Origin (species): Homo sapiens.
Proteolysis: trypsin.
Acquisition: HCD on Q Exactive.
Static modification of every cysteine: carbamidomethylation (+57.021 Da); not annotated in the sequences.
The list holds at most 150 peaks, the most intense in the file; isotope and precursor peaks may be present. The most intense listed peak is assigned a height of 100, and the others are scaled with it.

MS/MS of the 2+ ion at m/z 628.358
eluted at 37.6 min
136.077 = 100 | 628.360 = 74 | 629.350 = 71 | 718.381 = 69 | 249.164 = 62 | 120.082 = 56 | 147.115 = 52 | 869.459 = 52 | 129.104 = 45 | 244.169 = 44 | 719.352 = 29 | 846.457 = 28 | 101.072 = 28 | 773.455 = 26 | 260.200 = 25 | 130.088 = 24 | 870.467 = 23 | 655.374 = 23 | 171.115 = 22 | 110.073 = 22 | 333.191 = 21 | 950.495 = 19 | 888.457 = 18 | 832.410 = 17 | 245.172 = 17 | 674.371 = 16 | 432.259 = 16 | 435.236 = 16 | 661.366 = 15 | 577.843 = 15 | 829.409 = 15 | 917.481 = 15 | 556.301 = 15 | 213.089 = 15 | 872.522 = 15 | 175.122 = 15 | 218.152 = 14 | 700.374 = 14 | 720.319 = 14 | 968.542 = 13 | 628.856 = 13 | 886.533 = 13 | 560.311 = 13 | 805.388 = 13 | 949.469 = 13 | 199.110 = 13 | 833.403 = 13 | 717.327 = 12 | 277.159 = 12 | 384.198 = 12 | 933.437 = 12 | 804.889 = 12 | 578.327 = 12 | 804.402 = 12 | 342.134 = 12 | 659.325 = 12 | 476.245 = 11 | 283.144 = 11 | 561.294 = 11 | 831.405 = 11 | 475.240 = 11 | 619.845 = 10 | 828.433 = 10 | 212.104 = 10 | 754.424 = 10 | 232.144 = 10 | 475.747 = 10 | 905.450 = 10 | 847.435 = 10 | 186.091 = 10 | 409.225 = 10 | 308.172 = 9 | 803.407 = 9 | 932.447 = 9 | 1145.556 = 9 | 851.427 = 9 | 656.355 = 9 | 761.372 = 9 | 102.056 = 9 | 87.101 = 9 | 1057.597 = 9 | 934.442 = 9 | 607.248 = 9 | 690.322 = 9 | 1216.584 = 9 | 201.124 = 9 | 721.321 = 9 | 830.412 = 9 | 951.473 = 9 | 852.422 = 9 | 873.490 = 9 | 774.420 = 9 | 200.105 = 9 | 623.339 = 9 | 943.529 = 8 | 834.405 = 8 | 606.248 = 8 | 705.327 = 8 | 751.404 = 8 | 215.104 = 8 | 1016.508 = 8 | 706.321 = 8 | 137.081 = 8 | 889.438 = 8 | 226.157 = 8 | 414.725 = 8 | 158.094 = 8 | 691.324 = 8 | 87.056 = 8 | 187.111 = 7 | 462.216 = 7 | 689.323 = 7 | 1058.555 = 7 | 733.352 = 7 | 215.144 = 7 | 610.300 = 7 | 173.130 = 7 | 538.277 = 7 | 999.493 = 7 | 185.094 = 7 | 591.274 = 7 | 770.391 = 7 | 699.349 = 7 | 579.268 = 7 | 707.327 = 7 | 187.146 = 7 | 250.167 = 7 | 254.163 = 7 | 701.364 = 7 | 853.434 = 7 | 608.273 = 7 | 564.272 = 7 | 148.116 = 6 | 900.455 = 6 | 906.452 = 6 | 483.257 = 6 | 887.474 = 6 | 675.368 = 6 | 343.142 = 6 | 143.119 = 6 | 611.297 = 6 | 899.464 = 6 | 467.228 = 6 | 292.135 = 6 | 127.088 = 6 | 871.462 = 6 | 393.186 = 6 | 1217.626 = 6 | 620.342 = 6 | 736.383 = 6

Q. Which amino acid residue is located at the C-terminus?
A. It is lysine (K).

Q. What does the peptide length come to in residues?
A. Residue count: 12.

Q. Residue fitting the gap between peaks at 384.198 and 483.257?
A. Gap 99.059: valine (V), residue mass 99.068.

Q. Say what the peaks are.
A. [(147.115, "y1 +K"), (218.152, "y2 +A"), (462.216, "y4 +ED"), (561.294, "y5 +V"), (674.371, "y6 +I"), (773.455, "y7 +V"), (872.522, "y8 +V"), (943.529, "y9 +A"), (1057.597, "y10 +N"), (199.110, "b2 +TP"), (384.198, "b4 +NA"), (483.257, "b5 +V"), (129.104, "y1-H2O"), (130.088, "y1-NH3"), (201.124, "y2-NH3"), (656.355, "y6-H2O"), (171.115, "a2"), (619.845, "prec-NH3(2+)"), (87.056, "imm N"), (102.056, "imm E"), (148.116, "y1 iso1"), (620.342, "prec-NH3(2+) iso1")]

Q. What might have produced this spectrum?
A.
- TPNAVVIVEDAK (almost certain)

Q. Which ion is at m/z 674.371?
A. Ion: y6. m/z: 674.371. Corresponds to the last 6 residues (IVEDAK), charge 1+.

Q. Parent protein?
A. Unconventional myosin-Ic (MYO1C, O00159), residues 943 to 954.